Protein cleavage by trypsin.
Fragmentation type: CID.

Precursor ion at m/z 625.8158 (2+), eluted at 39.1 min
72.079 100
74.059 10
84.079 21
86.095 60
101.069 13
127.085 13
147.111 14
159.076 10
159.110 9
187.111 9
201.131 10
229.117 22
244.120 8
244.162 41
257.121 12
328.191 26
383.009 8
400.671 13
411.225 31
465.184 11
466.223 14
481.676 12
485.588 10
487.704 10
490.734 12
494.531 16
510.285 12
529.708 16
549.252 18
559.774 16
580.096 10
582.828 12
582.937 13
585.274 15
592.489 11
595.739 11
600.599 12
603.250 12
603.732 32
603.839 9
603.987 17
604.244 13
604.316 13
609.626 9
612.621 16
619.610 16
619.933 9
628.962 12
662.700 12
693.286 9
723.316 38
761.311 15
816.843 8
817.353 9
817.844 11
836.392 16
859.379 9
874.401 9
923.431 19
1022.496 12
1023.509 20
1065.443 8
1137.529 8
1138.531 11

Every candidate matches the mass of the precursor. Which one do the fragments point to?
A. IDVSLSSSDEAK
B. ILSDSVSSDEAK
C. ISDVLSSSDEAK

A, that is, IDVSLSSSDEAK. In terms of matched b and y ions, the counts are 9 for A, 3 for B and 5 for C.

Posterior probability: 99%
Annotated peaks: 72.079 -> imm V, 86.095 -> imm L/I, 723.316 -> y7, 328.191 -> b3, 229.117 -> b2, 923.431 -> y9, 549.252 -> y5, 836.392 -> y8, 147.111 -> y1, 510.285 -> b5-H2O, 1022.496 -> y10, 1138.531 -> y11 13C, 1137.529 -> y11